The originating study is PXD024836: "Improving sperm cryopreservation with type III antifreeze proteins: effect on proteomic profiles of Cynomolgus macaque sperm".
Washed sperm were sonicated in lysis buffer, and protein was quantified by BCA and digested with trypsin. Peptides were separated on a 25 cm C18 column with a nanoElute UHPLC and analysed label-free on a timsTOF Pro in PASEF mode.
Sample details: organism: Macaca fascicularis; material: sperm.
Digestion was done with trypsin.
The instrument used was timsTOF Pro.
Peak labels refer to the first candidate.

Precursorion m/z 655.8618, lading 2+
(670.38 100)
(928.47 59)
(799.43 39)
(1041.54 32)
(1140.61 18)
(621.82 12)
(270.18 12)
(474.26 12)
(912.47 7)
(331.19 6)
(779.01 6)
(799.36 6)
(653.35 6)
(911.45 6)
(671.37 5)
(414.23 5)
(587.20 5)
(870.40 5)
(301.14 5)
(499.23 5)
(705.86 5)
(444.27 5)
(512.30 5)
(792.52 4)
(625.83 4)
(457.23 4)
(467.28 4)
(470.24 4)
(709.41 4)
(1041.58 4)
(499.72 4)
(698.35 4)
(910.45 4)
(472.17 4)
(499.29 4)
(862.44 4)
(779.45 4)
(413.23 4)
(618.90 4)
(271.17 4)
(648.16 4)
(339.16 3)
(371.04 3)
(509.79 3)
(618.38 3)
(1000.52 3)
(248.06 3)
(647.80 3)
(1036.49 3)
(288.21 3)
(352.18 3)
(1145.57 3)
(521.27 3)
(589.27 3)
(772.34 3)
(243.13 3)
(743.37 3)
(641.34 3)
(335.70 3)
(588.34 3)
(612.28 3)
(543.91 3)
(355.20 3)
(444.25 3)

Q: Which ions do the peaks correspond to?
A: {"474.26": "y4", "670.38": "y6 +PV", "335.70": "y6++", "799.43": "y7 +E", "928.47": "y8 +E", "1041.54": "y9 +L", "521.27": "y9++", "1140.61": "y10 +V", "270.18": "b3 +AVV", "512.30": "b5 +LE", "641.34": "b6 +E", "271.17": "y2-NH3", "653.35": "y6-NH3", "910.45": "y8-H2O", "911.45": "y8-NH3", "243.13": "LE internal"}

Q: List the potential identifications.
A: AVVLEEPVGELR
Est. probability: 99%
Other possibilities: nothing close

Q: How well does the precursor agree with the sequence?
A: The theoretical value, m/z 655.8694, yields a relative error of -11.5 ppm.

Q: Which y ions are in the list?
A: y4, y6, y7, y8, y9 and y10.

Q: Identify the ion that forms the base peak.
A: The annotation at m/z 670.38 is y6, which stands for the last 6 residues (PVGELR), charge 1+.